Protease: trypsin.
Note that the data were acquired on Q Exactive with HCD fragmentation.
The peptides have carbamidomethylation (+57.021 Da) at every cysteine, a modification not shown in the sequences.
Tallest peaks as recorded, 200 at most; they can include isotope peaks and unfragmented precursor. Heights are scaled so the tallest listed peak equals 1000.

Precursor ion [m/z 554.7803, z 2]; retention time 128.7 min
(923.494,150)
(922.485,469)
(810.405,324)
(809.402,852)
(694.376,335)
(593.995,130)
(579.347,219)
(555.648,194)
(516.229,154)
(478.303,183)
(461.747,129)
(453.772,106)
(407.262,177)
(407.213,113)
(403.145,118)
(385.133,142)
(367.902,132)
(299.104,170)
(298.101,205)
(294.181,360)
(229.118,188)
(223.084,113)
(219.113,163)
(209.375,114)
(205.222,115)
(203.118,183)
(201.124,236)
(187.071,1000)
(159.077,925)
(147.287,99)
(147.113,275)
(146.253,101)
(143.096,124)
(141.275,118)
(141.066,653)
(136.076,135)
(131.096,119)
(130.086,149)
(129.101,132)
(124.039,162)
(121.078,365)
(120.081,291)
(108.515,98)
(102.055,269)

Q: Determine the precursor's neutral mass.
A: Taking the proton mass 1.00728 off the m/z and then multiplying by 2 gives 1107.546 Da.

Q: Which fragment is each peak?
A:
y1 147.113
y2 294.181
y3 407.262
y4 478.303
y5 579.347
y6 694.376
y7 809.402
y8 922.485
y8^2 461.747
b2 187.071
y1-H2O 129.101
y1-NH3 130.086
a2 159.077
int. LD-CO 201.124
int. LD 229.118
int. DDTA 403.145
immonium E 102.055
immonium F 120.081
y7+i 810.405
y8+i 923.494

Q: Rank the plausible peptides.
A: GELDDTALFK
Conf.: almost certain, 99%
Alternative assignments: none found